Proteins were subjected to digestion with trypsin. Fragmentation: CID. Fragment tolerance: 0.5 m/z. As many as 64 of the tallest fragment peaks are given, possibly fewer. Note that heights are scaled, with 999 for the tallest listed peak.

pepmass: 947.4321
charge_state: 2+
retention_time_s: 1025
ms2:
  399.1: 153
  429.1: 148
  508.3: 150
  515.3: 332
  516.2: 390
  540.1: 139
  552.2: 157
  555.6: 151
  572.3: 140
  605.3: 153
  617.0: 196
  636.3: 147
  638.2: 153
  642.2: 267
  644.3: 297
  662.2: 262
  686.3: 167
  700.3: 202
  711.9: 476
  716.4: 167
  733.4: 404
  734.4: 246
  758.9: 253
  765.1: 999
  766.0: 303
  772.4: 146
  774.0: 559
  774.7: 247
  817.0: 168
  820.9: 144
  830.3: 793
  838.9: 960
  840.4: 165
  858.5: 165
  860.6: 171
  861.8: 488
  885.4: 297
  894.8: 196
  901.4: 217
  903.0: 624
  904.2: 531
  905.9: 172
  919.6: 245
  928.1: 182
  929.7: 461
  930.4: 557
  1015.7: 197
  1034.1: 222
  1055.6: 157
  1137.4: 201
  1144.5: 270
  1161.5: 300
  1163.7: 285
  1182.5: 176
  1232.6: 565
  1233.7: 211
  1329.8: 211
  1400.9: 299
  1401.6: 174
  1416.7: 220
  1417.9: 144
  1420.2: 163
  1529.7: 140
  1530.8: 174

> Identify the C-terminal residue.
Alanine, i.e. A.

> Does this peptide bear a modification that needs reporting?
The answer is no.

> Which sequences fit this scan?
FAEQGEAQNGEKKEEEA
Confidence in the match: highly likely

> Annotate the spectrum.
515.3: b(5)-H2O
516.2: b(5)-NH3
605.3: y(5)
617.0: y(11)^2
644.3: b(6)-H2O
662.2: b(6)
716.4: b(7)-NH3 or y(6)-NH3
733.4: y(6) or b(7)
774.0: y(14)^2 or b(14)^2
838.9: y(15)^2 or b(15)^2
901.4: y(8)-H2O
903.0: b(16)^2
919.6: y(8)
1144.5: b(11)-NH3 or y(10)-NH3
1161.5: b(11) or y(10)
1232.6: y(11)
1233.7: y(11)+i
1401.6: y(13)-NH3
1529.7: b(14)-NH3 or y(14)-NH3

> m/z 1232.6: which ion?
Peak m/z 1232.6 -> y(11): the last 11 residues (AQNGEKKEEEA), charge 1+.

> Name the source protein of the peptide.
Motility protein A (motA, P28611), residues 254 to 270.

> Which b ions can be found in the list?
b6 and b16.